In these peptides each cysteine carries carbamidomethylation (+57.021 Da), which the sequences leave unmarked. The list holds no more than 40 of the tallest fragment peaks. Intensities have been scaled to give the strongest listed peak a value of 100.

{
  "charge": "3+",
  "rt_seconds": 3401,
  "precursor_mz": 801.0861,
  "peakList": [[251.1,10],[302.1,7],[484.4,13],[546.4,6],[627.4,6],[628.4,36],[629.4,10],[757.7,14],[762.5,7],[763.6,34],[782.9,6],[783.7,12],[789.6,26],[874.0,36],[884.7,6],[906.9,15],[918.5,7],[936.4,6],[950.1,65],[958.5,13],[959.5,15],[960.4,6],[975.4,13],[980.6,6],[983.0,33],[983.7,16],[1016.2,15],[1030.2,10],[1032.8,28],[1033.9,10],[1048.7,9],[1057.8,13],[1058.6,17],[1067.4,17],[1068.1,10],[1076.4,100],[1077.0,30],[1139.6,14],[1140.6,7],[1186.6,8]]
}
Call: IHSN[Deamidated]GTLLVNLVGDGINHEELR, probability 0.70
Peak annotations:
1076.4 y20(2+)
763.6 y21(3+)
1032.8 y19(2+)
1139.6 y10
1057.8 b20(2+)
975.4 y18(2+)
484.4 y8(2+)
251.1 b2
1048.7 b20-H2O(2+)
918.5 b9-H2O
1140.6 y10 iso1
546.4 y4
936.4 b9
782.9 y14(2+)

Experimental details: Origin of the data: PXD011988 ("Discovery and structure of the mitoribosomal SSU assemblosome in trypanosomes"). Sample organism: Trypanosoma brucei brucei TREU927. Recorded for this sample: strain: TREU927; material: affinity-purified mitoribosomal small subunit assembly intermediate. Digested with trypsin. Instrument for these spectra: LTQ Orbitrap Elite. Expect fragment mass errors of up to 0.5 m/z.